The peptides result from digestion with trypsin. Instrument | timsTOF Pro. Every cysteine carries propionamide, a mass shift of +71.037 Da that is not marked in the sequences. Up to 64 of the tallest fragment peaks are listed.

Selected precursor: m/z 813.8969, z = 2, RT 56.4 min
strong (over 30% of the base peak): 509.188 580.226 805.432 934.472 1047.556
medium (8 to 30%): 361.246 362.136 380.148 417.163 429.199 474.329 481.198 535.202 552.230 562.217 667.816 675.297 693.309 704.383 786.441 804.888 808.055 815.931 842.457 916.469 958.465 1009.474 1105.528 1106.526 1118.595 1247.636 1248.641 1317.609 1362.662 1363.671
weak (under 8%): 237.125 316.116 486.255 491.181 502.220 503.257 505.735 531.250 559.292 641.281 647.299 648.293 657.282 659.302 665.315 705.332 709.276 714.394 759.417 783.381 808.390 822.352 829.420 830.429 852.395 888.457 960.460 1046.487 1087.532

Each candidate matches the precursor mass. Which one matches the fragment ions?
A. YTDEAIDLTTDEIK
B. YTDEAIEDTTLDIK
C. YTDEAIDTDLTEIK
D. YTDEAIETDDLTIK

D - YTDEAIETDDLTIK. The number of matched b and y ions is 9 for A, 11 for B, 9 for C and 14 for D.

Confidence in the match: 99%
Annotated peaks:
* 934.472 = y8+
* 1047.556 = y9+
* 580.226 = b5+
* 805.432 = y7+
* 509.188 = b4+
* 1118.595 = y10+
* 380.148 = b3+
* 704.383 = y6+
* 417.163 = internal TDEA
* 693.309 = b6+
* 552.230 = a5+
* 675.297 = b6-H2O+
* 804.888 = prec-H2O++
* 1363.671 = y12+ M+1
* 916.469 = y8-H2O+
* 1248.641 = y11+ M+1
* 429.199 = internal DEAI
* 474.329 = y4+
* 361.246 = y3+
* 1362.662 = y12+
* 1247.636 = y11+
* 562.217 = b5-H2O+
* 362.136 = b3-H2O+
* 237.125 = a2+
* 822.352 = b7+
* 665.315 = a6+
* 316.116 = internal DEA
* 491.181 = b4-H2O+